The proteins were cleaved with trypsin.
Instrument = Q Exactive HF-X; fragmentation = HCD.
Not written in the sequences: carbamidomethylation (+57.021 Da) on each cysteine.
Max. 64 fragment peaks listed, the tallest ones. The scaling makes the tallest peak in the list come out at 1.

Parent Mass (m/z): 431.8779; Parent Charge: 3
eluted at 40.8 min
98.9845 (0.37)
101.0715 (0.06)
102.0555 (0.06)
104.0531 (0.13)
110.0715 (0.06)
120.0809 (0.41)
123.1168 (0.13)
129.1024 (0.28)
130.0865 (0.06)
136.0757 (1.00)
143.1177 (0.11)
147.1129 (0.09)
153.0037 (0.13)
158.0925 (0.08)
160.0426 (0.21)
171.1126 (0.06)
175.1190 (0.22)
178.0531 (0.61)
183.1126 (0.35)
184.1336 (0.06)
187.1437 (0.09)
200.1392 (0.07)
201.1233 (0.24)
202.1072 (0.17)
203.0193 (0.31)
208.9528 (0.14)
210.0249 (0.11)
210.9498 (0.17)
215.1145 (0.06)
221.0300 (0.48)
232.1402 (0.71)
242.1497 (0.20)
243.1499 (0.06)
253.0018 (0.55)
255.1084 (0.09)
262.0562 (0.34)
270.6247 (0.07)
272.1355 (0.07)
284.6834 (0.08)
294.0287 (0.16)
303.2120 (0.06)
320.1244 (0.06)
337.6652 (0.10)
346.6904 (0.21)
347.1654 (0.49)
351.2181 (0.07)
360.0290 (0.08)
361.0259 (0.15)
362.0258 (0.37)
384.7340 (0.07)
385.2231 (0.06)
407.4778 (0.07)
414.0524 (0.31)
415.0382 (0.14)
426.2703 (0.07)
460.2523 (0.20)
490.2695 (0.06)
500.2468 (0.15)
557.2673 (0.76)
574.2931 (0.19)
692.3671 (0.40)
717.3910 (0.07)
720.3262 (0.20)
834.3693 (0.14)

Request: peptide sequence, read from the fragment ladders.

The precursor's neutral mass is 1292.612 Da, given m/z 431.8779 and charge 3+.

Series: y; read from: C-terminus; start: water plus a proton (19.018):
y1 175.1190: +156.1012 = R
y2 232.1402: +57.0212 = G
y3 347.1654: +115.0252 = D
y4 460.2523: +113.0869 = L/I
y5 574.2931: +114.0408 = N
How far from the last y ion to MH+? 719.33 = an unresolved gap

We read the b series from the N-terminus, starting from a proton (1.007):
b2 272.1355: +271.1282 = a gap that could be D + R
b3 385.2231: +113.0876 = L/I
b4 500.2468: +115.0237 = D
b5 557.2673: +57.0205 = G
b6 720.3262: +163.0589 = Y
b7 834.3693: +114.0431 = N

Result: <271.1282>LDGYNLDGR, incomplete where a mass is shown. I and L are not distinguished.

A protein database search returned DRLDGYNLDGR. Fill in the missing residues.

271.1282 = DR (calculated 271.128)
Total: 1292.611 Da calculated, 1292.612 Da from the precursor.

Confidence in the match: firm
Peak annotations:
y1: 175.1190
y2: 232.1402
y3: 347.1654
y4: 460.2523
y5: 574.2931
b2: 272.1355
b3: 385.2231
b4: 500.2468
b5: 557.2673
b6: 720.3262
b7: 834.3693
y1-NH3: 158.0925
y2-NH3: 215.1145
b2-NH3: 255.1084
b5-NH3(2+): 270.6247
immonium Y: 136.0757